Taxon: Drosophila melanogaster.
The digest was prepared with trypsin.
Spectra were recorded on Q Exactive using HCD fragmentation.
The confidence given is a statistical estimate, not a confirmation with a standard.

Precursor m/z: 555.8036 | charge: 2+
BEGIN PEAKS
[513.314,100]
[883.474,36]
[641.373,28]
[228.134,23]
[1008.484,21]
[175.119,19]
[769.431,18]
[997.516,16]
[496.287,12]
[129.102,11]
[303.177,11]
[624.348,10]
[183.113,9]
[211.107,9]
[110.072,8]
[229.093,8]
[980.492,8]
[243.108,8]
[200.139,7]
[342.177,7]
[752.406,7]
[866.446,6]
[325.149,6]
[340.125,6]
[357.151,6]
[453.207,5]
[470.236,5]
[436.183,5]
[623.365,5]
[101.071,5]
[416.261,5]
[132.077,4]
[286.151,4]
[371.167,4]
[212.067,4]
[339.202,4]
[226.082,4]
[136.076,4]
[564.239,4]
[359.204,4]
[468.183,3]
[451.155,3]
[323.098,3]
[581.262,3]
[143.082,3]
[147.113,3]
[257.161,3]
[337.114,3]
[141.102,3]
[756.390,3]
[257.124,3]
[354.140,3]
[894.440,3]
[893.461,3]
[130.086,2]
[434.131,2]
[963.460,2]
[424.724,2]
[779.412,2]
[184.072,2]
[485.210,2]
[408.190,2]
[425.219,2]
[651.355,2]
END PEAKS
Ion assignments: y1 = 175.119, y2 = 303.177, y3 = 416.261, y4 = 513.314, y4 2+ = 257.161, y5 = 641.373, y6 = 769.431, y7 = 883.474, y8 = 997.516, b2 = 228.134, b3 = 342.177, b4 = 470.236, y2-NH3 = 286.151, y4-NH3 = 496.287, y5-NH3 = 624.348, y6-NH3 = 752.406, y7-NH3 = 866.446, y8-NH3 = 980.492, b2-NH3 = 211.107, b3-NH3 = 325.149, b4-NH3 = 453.207, b5-NH3 = 581.262, a2 = 200.139, int NN = 229.093, int NQ = 243.108, int QQ = 257.124, int QPL = 339.202, int NNQ = 357.151, int NQQ = 371.167, int NNQQ = 485.210, imm Q = 101.071
Likeliest peptide: INNQQPLQR
Match confidence: very strong
Other possibilities: none in contention
Chemical formula: C46H79N17O15; Calculated mass: 1109.5942 Da; Precursor error: -1.4 ppm; Bond coverage: 8 of 8; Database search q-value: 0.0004; Cleavage: one end was not made by the enzyme